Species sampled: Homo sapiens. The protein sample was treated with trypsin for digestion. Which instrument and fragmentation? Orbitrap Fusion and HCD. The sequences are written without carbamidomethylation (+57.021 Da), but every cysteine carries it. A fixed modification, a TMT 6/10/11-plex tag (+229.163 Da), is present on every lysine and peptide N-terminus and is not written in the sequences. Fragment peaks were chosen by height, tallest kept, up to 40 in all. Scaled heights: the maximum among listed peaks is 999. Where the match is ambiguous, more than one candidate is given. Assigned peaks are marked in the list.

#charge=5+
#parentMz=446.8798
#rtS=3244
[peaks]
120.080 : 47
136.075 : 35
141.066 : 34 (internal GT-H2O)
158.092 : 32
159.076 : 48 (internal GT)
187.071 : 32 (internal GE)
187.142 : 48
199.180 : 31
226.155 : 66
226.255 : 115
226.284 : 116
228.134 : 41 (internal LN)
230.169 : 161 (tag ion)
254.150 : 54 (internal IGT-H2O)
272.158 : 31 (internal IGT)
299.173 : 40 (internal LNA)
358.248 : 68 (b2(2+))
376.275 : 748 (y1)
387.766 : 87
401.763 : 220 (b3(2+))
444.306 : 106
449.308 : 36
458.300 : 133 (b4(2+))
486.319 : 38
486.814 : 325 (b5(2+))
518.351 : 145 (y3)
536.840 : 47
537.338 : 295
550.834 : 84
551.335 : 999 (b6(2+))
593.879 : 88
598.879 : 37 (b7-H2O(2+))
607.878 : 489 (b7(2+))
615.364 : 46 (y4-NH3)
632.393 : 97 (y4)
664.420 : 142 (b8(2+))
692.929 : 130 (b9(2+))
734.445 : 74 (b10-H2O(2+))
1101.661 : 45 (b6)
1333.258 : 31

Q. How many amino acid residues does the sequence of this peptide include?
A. 15 residues in total.

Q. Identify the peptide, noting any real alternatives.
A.
  KQSLGELIGTLNAAK (99%)

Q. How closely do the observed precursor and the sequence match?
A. Calculation gives m/z 446.8806, hence an error of -1.7 ppm.

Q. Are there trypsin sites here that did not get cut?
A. No cut occurred after K1, so the count is 1.

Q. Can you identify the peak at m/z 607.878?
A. The annotation at m/z 607.878 is b7(2+), which stands for the first 7 residues (KQSLGEL), charge 2+.

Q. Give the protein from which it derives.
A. Triosephosphate isomerase (TPI1, P60174), residues 19 to 33.